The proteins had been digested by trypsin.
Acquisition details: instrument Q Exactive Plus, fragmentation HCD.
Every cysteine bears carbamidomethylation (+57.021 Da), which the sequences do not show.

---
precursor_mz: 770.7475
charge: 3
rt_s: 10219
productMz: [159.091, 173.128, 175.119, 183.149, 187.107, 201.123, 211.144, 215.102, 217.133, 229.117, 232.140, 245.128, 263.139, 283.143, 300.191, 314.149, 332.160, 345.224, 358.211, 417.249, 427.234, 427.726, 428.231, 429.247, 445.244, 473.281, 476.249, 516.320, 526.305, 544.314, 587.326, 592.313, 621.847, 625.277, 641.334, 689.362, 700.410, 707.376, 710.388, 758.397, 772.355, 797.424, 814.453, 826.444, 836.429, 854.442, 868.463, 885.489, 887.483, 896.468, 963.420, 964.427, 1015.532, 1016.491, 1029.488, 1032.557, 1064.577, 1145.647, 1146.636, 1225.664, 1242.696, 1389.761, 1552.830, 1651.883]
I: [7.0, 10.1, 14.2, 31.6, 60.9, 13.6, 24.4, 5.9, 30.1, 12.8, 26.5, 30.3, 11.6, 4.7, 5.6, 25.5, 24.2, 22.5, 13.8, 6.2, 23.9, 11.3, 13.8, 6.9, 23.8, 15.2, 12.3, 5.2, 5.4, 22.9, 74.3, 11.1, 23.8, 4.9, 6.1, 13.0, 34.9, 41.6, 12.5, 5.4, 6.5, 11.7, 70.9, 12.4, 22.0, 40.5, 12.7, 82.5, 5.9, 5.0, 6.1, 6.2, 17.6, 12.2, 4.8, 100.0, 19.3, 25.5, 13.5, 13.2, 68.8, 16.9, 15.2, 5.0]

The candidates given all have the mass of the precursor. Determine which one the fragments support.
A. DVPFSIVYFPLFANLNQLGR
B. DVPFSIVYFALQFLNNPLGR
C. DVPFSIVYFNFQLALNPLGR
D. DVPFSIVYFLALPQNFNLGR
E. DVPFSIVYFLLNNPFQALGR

A. How many b and y ions match? 18 for A, 11 for B, 11 for C, 11 for D and 12 for E.

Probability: 0.99
Fragment assignments:
175.12	y1
232.14	y2
345.22	y3
473.28	y4
587.33	y5
700.41	y6
814.45	y7
885.49	y8
1032.56	y9
1145.65	y10
1242.70	y11
621.85	y11 2+
1389.76	y12
1552.83	y13
1651.88	y14
826.44	y14 2+
215.10	b2
758.40	b7
797.42	y7-NH3
868.46	y8-NH3
1015.53	y9-NH3
1225.66	y11-NH3
641.33	b6-H2O
187.11	a2
173.13	int SI-CO
183.15	int PL-CO
201.12	int SI
211.14	int PL
217.13	int PF-CO
245.13	int PF
263.14	int VY
300.19	int SIV
314.15	int PFS-H2O
332.16	int PFS
358.21	int FPL
429.25	int PLFA
445.24	int PFSI
544.31	int PFSIV
707.38	int PFSIVY